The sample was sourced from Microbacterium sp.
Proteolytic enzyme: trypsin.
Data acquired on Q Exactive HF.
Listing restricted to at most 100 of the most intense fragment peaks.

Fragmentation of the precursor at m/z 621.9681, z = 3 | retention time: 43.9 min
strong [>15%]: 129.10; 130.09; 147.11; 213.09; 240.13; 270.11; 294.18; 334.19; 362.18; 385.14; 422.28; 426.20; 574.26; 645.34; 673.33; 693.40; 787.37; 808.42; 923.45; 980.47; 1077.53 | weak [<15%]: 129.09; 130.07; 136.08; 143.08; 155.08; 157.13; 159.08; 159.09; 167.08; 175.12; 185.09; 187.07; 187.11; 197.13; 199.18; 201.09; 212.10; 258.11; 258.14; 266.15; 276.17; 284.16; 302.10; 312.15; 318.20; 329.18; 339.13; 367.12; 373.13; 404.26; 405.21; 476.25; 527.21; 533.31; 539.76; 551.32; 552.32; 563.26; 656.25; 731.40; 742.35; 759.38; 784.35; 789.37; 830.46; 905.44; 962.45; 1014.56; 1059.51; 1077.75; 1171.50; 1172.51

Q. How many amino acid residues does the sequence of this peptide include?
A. Its length is 17 residues.

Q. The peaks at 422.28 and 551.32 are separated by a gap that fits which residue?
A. The gap equals 129.04 and corresponds to glutamate (E), which has a residue mass of 129.04.

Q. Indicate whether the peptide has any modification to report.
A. Yes, the following: cyclisation to pyroglutamate on the N-terminus.

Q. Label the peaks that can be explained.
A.
147.11 y1 +K
294.18 y2 +F
422.28 y3 +K
551.32 y4 +E
693.40 y6 +AA
808.42 y7 +D
923.45 y8 +D
980.47 y9 +G
1077.53 y10 +P
362.18 b3 +(-17.03)-QLH
574.26 b5 +PD
673.33 b6 +V
787.37 b7 +N
1171.50 b11
129.10 y1-H2O
130.09 y1-NH3
276.17 y2-H2O
404.26 y3-H2O
533.31 y4-H2O
905.44 y8-H2O
1059.51 y10-H2O
197.13 a2
334.19 a3
645.34 a6
759.38 a7
143.08 internal AA
155.08 internal PG
159.08 internal DA-CO
185.09 internal PD-CO
187.07 internal DA
201.09 internal AE
212.10 internal NP
213.09 internal PD
240.13 internal EK-H2O
258.11 internal DAA
258.14 internal EK
270.11 internal PGD
302.10 internal DDA
312.15 internal PDV
329.18 internal AEK
373.13 internal DDAA
385.14 internal PGDD
405.21 internal EKF
426.20 internal PDVN
476.25 internal AEKF
527.21 internal PGDDAA

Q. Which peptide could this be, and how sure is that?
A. (-17.03)-QLHPDVNPGDDAAEKFK 99%

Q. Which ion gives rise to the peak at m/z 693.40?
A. That peak, m/z 693.40, is y6: the last 6 residues (AAEKFK), charge 1+.